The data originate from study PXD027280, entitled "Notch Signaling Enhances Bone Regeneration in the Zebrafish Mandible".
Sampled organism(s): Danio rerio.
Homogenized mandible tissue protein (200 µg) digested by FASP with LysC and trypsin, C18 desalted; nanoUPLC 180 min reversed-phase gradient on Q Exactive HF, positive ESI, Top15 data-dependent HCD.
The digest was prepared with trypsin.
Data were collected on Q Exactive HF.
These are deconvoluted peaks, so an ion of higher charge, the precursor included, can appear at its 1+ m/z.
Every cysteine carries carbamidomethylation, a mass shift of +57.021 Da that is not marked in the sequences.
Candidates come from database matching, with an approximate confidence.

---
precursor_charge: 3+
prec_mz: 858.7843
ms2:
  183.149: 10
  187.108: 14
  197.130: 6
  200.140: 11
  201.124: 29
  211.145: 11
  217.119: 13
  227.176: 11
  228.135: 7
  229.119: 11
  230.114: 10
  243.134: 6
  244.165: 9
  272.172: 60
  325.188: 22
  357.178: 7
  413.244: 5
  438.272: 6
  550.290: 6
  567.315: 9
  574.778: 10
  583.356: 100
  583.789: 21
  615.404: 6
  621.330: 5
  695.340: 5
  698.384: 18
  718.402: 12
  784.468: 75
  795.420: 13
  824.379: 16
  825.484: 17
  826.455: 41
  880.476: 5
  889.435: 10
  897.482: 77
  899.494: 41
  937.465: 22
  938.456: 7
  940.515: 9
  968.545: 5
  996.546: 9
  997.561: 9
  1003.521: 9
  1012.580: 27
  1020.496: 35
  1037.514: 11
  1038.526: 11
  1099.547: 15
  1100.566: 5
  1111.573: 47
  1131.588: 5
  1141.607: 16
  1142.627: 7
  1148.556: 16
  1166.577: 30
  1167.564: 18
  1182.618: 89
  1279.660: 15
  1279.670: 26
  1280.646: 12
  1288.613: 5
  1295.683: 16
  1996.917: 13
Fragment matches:
  183.149 int LP-CO
  197.130 b2-H2O
  201.124 int EV-CO
  211.145 int LP
  227.176 int II
  229.119 int EV
  230.114 int TQ
  243.134 int EL
  272.172 y2
  357.178 int ADVA
  413.244 int IIAD
  574.778 b10-H2O++
  583.356 y5
  583.789 b10++
  695.340 b6
  698.384 y6
  824.379 b7
  826.455 y7
  897.482 y8
  937.465 b8
  940.515 y17++
  996.546 y9
  1020.496 b9-H2O
  1038.526 b9
  1111.573 y10
  1148.556 b10-H2O
  1166.577 b10
  1182.618 y11
  1279.660 b11
  1295.683 y12
Call: ITHEVDELTQIIADVAQDPTLPR
Confidence in the match: very high
Next best: none found
Modified residues: none
Monoisotopic mass: 2573.3337 Da
Precursor error: -1.0 ppm
Backbone bonds with an ion: 14 of 22
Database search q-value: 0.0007
Protein: DNA-directed RNA polymerase subunit (polr2i, Q1LVK2)
Taxon: Danio rerio
Measured neutral mass: 2573.331 Da
Order taken from the database: I1-D6, P19-L21, P22-R23